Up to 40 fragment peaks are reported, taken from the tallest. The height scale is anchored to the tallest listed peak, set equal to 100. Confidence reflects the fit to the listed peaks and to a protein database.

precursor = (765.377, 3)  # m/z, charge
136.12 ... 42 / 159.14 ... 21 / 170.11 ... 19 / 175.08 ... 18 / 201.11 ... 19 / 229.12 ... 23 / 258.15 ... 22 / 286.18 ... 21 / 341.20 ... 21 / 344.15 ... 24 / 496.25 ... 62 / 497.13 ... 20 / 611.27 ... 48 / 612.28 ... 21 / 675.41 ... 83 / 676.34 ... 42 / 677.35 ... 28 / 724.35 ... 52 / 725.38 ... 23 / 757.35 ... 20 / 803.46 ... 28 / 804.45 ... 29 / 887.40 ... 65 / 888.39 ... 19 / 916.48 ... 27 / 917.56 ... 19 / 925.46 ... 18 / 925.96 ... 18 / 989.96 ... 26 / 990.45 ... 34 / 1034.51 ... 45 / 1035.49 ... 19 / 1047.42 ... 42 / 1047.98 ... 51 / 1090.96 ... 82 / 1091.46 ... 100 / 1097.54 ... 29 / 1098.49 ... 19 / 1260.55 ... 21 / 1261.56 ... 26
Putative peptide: ISDETNRPIAYFYLDAYSR
Confidence in the match: very strong
Not ruled out: none found
PTMs: none
Elemental formula: C104H152N26O33
Matched intensity: 56%
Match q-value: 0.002
Organism: Trichodesmium erythraeum
Measured neutral mass: 2293.109 Da
Order not fixed by the main ion series: T5-A10, A16-S18
Peaks accounted for:
136.12 ... 42 = immonium Y / 159.14 ... 21 = ? / 170.11 ... 19 = ? / 175.08 ... 18 = y1 / 201.11 ... 19 = b2 / 229.12 ... 23 = ? / 258.15 ... 22 = ? / 286.18 ... 21 = ? / 341.20 ... 21 = ? / 344.15 ... 24 = ? / 496.25 ... 62 = y4 / 497.13 ... 20 = y4+i / 611.27 ... 48 = y5 / 612.28 ... 21 = y5+i / 675.41 ... 83 = ? / 676.34 ... 42 = ? / 677.35 ... 28 = ? / 724.35 ... 52 = y6 / 725.38 ... 23 = y6+i / 757.35 ... 20 = ? / 803.46 ... 28 = ? / 804.45 ... 29 = ? / 887.40 ... 65 = y7 / 888.39 ... 19 = y7+i / 916.48 ... 27 = y15-H2O²⁺ / 917.56 ... 19 = ? / 925.46 ... 18 = ? / 925.96 ... 18 = y15²⁺ / 989.96 ... 26 = ? / 990.45 ... 34 = y16²⁺ / 1034.51 ... 45 = y8 / 1035.49 ... 19 = y8+i / 1047.42 ... 42 = ? / 1047.98 ... 51 = y17²⁺ / 1090.96 ... 82 = ? / 1091.46 ... 100 = y18²⁺ / 1097.54 ... 29 = b10 / 1098.49 ... 19 = b10+i / 1260.55 ... 21 = b11 / 1261.56 ... 26 = ?

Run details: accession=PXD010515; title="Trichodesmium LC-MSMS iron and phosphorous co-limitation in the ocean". The origin of the sample is Trichodesmium erythraeum IMS101. The sample: strain: IMS101. Digestion of the proteins employed trypsin. Note that the instrument was Orbitrap Fusion. MS2 resolution: low (0.5 m/z tolerance).